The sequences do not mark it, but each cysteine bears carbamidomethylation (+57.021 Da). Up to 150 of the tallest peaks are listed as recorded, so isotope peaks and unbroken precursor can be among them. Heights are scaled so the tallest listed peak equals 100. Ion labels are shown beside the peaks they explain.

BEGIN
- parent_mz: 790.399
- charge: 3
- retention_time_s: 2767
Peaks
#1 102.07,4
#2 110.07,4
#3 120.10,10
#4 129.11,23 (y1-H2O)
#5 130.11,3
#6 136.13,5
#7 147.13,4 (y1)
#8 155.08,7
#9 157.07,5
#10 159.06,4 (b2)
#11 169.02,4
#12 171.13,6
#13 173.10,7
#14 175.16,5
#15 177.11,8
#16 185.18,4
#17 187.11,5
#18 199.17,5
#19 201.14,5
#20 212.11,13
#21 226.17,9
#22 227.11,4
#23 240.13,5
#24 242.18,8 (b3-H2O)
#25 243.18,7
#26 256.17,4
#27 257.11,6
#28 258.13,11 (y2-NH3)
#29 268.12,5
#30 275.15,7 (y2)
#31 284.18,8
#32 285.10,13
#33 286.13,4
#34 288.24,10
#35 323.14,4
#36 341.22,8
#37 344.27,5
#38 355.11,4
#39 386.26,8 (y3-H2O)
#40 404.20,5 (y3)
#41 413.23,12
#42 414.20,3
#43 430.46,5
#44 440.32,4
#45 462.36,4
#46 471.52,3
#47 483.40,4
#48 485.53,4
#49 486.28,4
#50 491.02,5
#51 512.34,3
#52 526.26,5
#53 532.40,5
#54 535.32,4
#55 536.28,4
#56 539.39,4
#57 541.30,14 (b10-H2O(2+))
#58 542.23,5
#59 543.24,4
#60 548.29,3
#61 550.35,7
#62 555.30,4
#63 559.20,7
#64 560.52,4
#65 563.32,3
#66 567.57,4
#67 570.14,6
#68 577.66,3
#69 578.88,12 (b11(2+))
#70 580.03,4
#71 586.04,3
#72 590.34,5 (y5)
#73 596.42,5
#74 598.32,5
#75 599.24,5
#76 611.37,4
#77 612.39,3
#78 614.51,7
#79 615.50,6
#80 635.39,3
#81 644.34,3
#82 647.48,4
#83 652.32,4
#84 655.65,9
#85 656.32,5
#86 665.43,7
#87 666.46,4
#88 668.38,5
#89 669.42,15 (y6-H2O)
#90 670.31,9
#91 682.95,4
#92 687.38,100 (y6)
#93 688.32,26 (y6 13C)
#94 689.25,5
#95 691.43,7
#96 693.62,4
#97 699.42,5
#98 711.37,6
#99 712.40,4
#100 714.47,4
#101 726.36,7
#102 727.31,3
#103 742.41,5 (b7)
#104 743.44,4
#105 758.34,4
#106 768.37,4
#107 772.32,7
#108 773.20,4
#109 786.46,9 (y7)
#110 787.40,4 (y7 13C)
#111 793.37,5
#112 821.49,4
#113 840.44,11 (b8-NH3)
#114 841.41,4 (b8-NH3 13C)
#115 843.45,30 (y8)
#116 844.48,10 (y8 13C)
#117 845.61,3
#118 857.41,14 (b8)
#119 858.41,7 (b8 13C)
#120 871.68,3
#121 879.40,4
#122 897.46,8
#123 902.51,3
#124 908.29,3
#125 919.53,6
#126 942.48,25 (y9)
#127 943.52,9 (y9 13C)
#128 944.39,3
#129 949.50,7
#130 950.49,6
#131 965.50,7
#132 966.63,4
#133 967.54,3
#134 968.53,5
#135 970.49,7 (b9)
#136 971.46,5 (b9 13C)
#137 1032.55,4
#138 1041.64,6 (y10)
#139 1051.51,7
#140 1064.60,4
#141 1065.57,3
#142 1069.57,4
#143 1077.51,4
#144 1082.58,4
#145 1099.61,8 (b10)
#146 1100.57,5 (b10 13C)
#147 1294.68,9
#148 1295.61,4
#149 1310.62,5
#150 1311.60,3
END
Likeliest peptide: ASTPKEQDLEGATVVGVPGEEQK [high, 98%]
Modifications: none; Intensity explained: 40%; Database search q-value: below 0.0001; Organism: Mus musculus; Observed mass: 2368.175 Da; Residues the ladder does not order: A1-S2, T3-Q7, A12-T13, G19-E20

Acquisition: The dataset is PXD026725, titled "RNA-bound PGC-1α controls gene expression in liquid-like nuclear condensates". Taxonomy: Mus musculus. Protease for the digest: trypsin. Expect fragment mass errors of up to 0.5 m/z.